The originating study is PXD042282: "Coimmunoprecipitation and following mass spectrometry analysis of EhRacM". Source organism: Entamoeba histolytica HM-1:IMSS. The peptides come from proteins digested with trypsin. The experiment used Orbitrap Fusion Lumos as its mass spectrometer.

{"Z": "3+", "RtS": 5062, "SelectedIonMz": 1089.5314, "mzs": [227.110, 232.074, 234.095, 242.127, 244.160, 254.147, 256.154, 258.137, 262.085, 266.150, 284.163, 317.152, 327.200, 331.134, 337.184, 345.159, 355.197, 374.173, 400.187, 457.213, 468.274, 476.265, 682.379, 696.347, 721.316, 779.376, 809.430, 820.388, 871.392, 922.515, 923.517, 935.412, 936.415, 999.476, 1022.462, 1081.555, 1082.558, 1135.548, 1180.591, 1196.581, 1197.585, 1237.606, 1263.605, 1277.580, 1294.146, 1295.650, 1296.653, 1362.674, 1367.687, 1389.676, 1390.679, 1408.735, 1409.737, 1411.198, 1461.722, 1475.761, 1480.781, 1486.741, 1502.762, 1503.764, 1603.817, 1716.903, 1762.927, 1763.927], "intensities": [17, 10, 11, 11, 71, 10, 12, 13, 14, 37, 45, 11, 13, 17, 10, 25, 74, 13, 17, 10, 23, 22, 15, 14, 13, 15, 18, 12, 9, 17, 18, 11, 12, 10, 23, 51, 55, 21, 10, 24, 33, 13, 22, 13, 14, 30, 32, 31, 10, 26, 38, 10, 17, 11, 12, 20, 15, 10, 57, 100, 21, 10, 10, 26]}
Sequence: IAC(cam)TSFIDDYINHIQIVQLNESTDSLEK
How sure: 99%
Modifications: carbamidomethylation on C3
Chemical formula: C142H224N36O50S
Calculated mass: 3265.5813 Da
Share of listed intensity explained: 18%
Bonds covered: 13 of 27
Organism: Entamoeba histolytica
Observed mass: 3265.572 Da
Order not shown by the fragments: I1-C3, D8-H13, N20-E21, S22-K28
Labelled peaks:
y7 779.38
y9 1022.46
y10 1135.55
y11 1263.61
y12 1362.67
y13 1475.76
y14 1603.82
y15 1716.90
y21++ 1237.61
y22++ 1294.15
y23++ 1367.69
y24++ 1411.20
y25++ 1461.72
b3 345.16
Likely interfering peptide: TNTTYPIAHYNLIPSVAIVDPEFTYTVPK (3+), giving y9 1081.56, y10 1196.58, y11 1295.65, b12 1389.68, y12 1408.74, b13 1502.76, y16 1762.93